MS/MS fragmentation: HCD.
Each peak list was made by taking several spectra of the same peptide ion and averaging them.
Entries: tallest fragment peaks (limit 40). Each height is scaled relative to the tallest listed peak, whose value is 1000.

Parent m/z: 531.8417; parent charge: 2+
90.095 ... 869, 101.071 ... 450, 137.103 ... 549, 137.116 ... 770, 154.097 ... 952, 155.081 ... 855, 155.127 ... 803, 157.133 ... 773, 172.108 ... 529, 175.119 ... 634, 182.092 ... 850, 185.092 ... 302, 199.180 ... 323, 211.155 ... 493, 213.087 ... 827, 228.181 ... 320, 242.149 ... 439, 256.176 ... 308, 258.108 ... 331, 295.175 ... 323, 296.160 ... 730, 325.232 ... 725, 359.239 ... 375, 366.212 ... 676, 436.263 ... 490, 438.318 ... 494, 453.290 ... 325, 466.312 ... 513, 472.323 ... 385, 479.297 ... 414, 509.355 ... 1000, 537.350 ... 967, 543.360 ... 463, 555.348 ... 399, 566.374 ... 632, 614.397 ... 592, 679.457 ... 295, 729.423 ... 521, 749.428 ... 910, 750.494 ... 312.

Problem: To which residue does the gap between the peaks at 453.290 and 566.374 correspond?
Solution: That is a gap of 113.084, so it matches leucine or isoleucine (L/I) (residue mass 113.084).

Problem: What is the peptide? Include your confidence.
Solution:
#1 QALAILQGLK[Label:13C(6)15N(2)] - near certain

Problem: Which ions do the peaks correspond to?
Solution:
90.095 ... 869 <unassigned>, 101.071 ... 450 <a1>, 137.103 ... 549 <unassigned>, 137.116 ... 770 <y1-18>, 154.097 ... 952 <unassigned>, 155.081 ... 855 <unassigned>, 155.127 ... 803 <y1>, 157.133 ... 773 <unassigned>, 172.108 ... 529 <a2>, 175.119 ... 634 <unassigned>, 182.092 ... 850 <b2-18>, 185.092 ... 302 <unassigned>, 199.180 ... 323 <unassigned>, 211.155 ... 493 <unassigned>, 213.087 ... 827 <unassigned>, 228.181 ... 320 <unassigned>, 242.149 ... 439 <unassigned>, 256.176 ... 308 <unassigned>, 258.108 ... 331 <unassigned>, 295.175 ... 323 <b3-18>, 296.160 ... 730 <b3-17>, 325.232 ... 725 <y3>, 359.239 ... 375 <unassigned>, 366.212 ... 676 <b4-18>, 436.263 ... 490 <y4-17>, 438.318 ... 494 <unassigned>, 453.290 ... 325 <y4>, 466.312 ... 513 <unassigned>, 472.323 ... 385 <unassigned>, 479.297 ... 414 <b5-18>, 509.355 ... 1000 <unassigned>, 537.350 ... 967 <unassigned>, 543.360 ... 463 <unassigned>, 555.348 ... 399 <unassigned>, 566.374 ... 632 <y5>, 614.397 ... 592 <unassigned>, 679.457 ... 295 <y6>, 729.423 ... 521 <unassigned>, 749.428 ... 910 <unassigned>, 750.494 ... 312 <y7>.

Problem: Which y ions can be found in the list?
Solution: y1, y3, y4, y5, y6 and y7.